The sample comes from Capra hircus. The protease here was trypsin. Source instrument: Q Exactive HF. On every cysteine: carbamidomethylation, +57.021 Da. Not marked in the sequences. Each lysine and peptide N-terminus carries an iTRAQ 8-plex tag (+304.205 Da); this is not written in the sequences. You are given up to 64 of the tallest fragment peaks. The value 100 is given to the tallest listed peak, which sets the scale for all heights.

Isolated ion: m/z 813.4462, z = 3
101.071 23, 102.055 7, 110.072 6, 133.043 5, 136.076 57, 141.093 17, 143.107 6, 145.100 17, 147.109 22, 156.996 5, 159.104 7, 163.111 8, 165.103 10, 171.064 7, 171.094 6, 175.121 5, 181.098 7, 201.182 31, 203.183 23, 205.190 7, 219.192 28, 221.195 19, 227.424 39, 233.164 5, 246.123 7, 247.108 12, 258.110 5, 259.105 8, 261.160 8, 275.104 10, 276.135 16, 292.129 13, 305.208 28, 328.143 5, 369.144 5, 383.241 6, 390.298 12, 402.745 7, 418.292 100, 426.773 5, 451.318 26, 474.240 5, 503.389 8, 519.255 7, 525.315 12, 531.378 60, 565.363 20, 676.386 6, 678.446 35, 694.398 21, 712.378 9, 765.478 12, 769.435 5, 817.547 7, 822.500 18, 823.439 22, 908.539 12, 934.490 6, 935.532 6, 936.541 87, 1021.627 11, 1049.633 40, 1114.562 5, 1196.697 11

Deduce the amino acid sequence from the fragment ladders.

In neutral form, the 3+ precursor at m/z 813.4462 has a mass of 2437.317 Da.

y ladder from the C-terminus, baseline water + proton = 19.018:
y1 451.318: +432.300 = K(+304.21)
y2 565.363: +114.045 = N
y3 694.398: +129.035 = E
y4 823.439: +129.041 = E
y6 1114.562: +291.123 = a gap consistent with Q + Y
Difference between MH+ and the last y ion: 1323.76 = residues not identified by this step

In the b series, reading runs from the N-terminus and begins at a proton (1.007):
b1 418.292: +417.285 = L/I with the terminal +304.21
b2 531.378: +113.086 = L/I
b3 678.446: +147.068 = F
b4 765.478: +87.032 = S
b5 822.500: +57.022 = G
b6 936.541: +114.041 = N
b7 1049.633: +113.092 = L/I
b8 1196.697: +147.064 = F

Joining the ladders at b 1196.697 and y 1114.562: 128.07 = Q

Reading, N- to C-terminus: LLFSGNLFQ(291.123 Da)EENK (unresolved stretches are given as masses). Any L could be I.

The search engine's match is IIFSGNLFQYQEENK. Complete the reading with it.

The gap of 291.123 is YQ, calculated 291.122.
The whole peptide comes to 2437.310 Da, against 2437.317 measured.

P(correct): 99%
Peak identities: 451.318: y1 | 565.363: y2 | 694.398: y3 | 823.439: y4 | 1114.562: y6 | 418.292: b1 | 531.378: b2 | 678.446: b3 | 765.478: b4 | 822.500: b5 | 936.541: b6 | 1049.633: b7 | 1196.697: b8 | 676.386: y3-H2O | 934.490: y5-NH3 | 390.298: a1 | 503.389: a2 | 1021.627: a7 | 233.164: internal IF-CO | 259.105: internal SGN | 261.160: internal IF | 276.135: internal FQ | 292.129: internal QY | 101.071: immonium Q | 102.055: immonium E | 136.076: immonium Y